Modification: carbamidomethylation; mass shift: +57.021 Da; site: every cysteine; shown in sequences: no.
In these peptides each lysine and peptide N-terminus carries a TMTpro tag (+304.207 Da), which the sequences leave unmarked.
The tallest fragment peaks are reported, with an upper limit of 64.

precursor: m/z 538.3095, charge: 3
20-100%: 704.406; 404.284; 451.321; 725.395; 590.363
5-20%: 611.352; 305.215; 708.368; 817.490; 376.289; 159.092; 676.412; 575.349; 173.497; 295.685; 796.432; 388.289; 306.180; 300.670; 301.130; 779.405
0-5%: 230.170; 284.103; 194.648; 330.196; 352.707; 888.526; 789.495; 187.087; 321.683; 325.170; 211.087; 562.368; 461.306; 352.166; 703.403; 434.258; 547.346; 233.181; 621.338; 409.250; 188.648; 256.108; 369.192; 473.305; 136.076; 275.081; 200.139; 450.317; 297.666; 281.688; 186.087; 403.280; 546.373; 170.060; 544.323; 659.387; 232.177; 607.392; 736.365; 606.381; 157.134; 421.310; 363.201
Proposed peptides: {"VWNLANCK": "99%"}
Modified residues: only the fixed ones
Elemental formula: C60[13C]14H119N15[15N]4O18S
Error: +0.9 ppm
Explained intensity: 76%
Cleavages seen: 7 of 7
Taxon: Mus musculus
Precursor neutral mass: 1611.907 Da
Residues whose order the peaks leave open: none
Assigned peaks: 159.092 [imm(W)], 186.087 [internal AN], 275.081 [internal NC], 297.666 [y2-NH3++], 301.130 [internal WN], 305.215 [cleaved tag], 306.180 [y2++], 363.201 [y3++], 376.289 [a1+], 404.284 [b1+], 451.321 [y1+], 562.368 [a2+], 590.363 [b2+], 611.352 [y2+], 676.412 [a3+], 704.406 [b3+], 708.368 [y3-NH3+], 725.395 [y3+], 779.405 [y4-NH3+], 789.495 [a4+], 796.432 [y4+], 817.490 [b4+], 888.526 [b5+]

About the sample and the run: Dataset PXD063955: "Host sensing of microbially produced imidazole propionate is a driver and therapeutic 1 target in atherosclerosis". The sample was taken from Mus musculus. The proteins had been digested by trypsin. Acquisition details: instrument Orbitrap Fusion, fragmentation HCD.